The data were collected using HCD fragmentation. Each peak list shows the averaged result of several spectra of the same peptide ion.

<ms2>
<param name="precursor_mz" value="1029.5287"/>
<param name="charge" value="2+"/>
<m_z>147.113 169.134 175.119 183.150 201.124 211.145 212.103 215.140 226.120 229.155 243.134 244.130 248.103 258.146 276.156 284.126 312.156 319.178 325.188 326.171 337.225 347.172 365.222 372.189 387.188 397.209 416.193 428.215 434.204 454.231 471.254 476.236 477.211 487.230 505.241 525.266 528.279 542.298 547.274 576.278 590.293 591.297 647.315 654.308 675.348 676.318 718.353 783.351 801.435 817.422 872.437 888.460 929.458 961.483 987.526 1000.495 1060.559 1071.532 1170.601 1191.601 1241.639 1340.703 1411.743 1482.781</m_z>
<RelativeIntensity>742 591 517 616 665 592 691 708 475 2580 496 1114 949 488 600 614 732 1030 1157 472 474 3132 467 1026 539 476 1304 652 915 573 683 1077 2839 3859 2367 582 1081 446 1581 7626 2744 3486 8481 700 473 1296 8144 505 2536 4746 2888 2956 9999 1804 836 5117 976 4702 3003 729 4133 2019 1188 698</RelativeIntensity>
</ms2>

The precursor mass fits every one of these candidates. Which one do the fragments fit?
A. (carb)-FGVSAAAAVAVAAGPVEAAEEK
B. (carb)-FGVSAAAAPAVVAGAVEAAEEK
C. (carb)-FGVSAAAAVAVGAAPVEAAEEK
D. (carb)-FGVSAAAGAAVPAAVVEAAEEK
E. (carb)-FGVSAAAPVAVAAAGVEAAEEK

Selected: A, (carb)-FGVSAAAAVAVAAGPVEAAEEK.

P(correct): 99%
Explained peaks:
147.113  y_1
226.120  AGP internal
244.130  GVS internal
248.103  b_2
258.146  y_2-H2O
276.156  y_2
319.178  a_3
325.188  AGPV internal
326.171  PVE internal
347.172  b_3
387.188  y_3-H2O
397.209  PVEA internal
416.193  b_4-H2O
434.204  b_4
476.236  y_4
487.230  b_5-H2O
505.241  b_5
547.274  y_5
576.278  b_6
647.315  b_7
676.318  y_6
718.353  b_8
817.422  b_9
872.437  y_8
888.460  b_10
929.458  y_9
987.526  b_11
1000.495  y_10
1071.532  y_11
1170.601  y_12
1241.639  y_13
1340.703  y_14
1411.743  y_15
1482.781  y_16